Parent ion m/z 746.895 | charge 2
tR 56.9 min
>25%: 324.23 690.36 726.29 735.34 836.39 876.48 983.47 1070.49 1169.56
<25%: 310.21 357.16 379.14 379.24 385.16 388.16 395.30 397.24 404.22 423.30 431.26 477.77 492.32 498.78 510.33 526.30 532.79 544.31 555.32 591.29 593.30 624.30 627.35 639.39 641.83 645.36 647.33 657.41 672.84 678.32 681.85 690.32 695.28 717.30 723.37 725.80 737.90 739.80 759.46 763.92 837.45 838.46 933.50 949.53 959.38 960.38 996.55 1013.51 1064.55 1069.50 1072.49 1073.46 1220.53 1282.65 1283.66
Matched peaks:
310.21: internal-PLV
324.23: b3
395.30: a4
397.24: internal-PLVS
423.30: b4
431.26: y4
492.32: b5-H2O
510.33: b5
544.31: internal-PLVSF
591.29: y5
639.39: b6-H2O
641.83: y12 2+
645.36: internal-PLVSFT
657.41: b6
678.32: y6
681.85: y13-NH3 2+
690.36: y13 2+
735.34: y7
737.90: prec-H2O 2+
836.39: y8
983.47: y9
1070.49: y10
1169.56: y11
1282.65: y12
1283.66: y12 isotope
Top candidate: IPLVSFTGSC(cam)QVGK
Chance of being right: 0.99
Not ruled out: none close
Mods: carbamidomethylation on C10 | Chemical formula: C66H109N17O20S | Monoisotopic mass: 1491.7756 Da | Explained intensity: 58% | Cleavages seen: 10 of 13 | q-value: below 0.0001 | Observed mass: 1491.775 Da | Stretches of unproven order: Q11-K14

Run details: Species sampled: Adineta vaga. The sample: material: whole animal soluble protein extract. The digestion used trypsin. Note that the instrument was timsTOF Pro.